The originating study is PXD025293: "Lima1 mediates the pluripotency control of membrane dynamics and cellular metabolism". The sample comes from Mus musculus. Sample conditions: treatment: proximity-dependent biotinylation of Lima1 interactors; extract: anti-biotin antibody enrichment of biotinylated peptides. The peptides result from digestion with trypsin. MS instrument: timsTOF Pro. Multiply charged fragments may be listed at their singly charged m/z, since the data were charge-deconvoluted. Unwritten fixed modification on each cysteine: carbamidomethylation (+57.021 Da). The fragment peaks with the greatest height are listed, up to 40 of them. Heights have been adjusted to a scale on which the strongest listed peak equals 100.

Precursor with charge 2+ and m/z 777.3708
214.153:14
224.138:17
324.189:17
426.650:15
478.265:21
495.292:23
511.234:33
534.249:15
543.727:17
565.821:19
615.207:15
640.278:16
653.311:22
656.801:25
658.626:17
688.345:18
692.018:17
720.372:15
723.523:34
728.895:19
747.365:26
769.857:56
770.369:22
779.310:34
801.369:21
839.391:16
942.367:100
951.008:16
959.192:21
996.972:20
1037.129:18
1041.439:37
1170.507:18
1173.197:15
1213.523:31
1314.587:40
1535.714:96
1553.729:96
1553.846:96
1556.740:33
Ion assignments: 779.31 -> y_5 | 942.37 -> y_6 +Y | 1041.44 -> y_7 +V | 1213.52 -> y_9 +TA | 656.80 -> y_10 2+ +V | 615.21 -> y_4-NH3 | 224.14 -> b_2-H2O | 324.19 -> b_3-NH3 | 495.29 -> b_5-H2O | 214.15 -> a_2 | 1553.73 -> p
Leading candidate: QIVTAVYFCHCR (confidence 0.90)
Chemical formula: C68H104N20O18S2
Monoisotopic mass: 1552.7279 Da
Error: -0.5 ppm
Bond coverage: 5 of 11
Protein's organism: Mus musculus